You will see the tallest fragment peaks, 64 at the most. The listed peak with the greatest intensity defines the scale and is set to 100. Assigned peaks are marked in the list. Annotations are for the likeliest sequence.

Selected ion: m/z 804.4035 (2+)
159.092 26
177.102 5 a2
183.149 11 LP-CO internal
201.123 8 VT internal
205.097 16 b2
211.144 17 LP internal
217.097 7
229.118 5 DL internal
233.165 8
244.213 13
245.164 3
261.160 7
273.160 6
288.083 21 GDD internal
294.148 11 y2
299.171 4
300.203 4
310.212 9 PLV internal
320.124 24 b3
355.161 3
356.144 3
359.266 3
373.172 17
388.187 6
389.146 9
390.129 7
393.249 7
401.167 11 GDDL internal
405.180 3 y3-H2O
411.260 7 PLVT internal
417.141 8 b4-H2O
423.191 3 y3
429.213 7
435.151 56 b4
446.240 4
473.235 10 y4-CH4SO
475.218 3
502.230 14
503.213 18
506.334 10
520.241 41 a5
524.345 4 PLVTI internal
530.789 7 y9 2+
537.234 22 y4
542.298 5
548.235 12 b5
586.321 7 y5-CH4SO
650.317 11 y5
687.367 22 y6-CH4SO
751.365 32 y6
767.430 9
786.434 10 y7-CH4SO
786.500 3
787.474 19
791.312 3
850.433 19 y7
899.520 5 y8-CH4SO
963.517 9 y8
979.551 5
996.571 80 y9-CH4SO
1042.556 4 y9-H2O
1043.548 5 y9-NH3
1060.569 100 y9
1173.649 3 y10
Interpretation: FGDDLPLVTINEM[Oxidation]K [99%]
PTMs: oxidation on M13 | Theoretical neutral mass: 1606.7913 Da

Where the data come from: Organism(s): Entamoeba histolytica HM-1:IMSS. enzyme=trypsin. The instrument in this experiment was Orbitrap Fusion Lumos.